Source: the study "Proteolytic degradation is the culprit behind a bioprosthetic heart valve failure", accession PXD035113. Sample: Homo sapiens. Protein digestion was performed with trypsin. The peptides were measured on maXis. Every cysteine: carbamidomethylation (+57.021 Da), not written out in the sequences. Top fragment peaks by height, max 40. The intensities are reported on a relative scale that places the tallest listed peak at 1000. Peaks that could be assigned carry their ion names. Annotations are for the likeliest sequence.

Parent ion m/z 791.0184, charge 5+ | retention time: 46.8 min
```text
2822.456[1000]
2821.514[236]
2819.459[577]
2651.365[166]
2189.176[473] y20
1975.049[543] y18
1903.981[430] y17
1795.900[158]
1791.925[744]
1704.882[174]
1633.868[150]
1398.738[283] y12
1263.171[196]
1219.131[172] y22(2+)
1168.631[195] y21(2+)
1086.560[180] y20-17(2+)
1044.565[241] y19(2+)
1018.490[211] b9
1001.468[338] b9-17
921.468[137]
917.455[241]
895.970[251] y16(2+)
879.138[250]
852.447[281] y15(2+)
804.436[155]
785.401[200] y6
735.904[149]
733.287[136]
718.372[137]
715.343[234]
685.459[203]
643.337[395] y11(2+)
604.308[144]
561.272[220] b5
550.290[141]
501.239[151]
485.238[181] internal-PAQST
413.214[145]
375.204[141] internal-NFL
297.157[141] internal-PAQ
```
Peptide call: ADNFLLENTLPAQSTFTLAISAYALSLGDKTHPQFR
ID confidence: good, 90%
Alternative assignments: -
Theoretical neutral mass: 3950.0214 Da | Error: +8.6 ppm | Explained intensity: 46% | Backbone bonds with an ion: 13 of 35 | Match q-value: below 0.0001 | From protein: Complement C5 (C5, P01031) | Location: 1171-1206 | Measured neutral mass: 3950.056 Da | Order taken from the database: A1-L5, L6-T9, L10-S14, A22-A24, S26-K30, T31-R36